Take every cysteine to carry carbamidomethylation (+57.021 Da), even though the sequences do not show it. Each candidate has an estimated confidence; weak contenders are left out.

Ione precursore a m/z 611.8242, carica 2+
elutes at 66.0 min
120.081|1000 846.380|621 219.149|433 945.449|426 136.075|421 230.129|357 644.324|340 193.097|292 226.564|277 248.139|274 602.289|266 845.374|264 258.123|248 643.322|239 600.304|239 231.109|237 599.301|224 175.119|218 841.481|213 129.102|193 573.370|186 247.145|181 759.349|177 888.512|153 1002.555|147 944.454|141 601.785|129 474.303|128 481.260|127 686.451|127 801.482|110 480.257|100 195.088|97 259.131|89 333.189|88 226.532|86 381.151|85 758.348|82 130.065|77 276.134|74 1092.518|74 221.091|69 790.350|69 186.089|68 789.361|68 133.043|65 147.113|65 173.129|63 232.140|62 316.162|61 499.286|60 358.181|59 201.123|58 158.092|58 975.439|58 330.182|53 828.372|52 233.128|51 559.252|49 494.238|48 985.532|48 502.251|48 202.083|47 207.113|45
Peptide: GYNSDIVSVLR, 98%
Elemental formula: C53H87N15O18; Bonds covered: 7 of 10; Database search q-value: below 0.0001; Source protein: Alpha-1,4 glucan phosphorylase (Ferpe_1806, H9UEB6); Location: 228-238; Organism: Fervidobacterium pennivorans; Observed mass: 1221.634 Da
Fragment annotation: 175.119 y1; 474.303 y4; 573.370 y5; 686.451 y6; 801.482 y7; 888.512 y8; 1002.555 y9; 221.091 b2; 158.092 y1-NH3; 985.532 y9-NH3; 193.097 a2; 136.075 Imm-Y

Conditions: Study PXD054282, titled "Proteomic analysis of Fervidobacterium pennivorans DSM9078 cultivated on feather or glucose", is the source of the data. The sample was obtained from Fervidobacterium pennivorans DSM 9078. Recorded for this sample: strain: DSM 9078; genome: CP003260. The peptides result from digestion with trypsin. Instrument of acquisition: Orbitrap Exploris 480.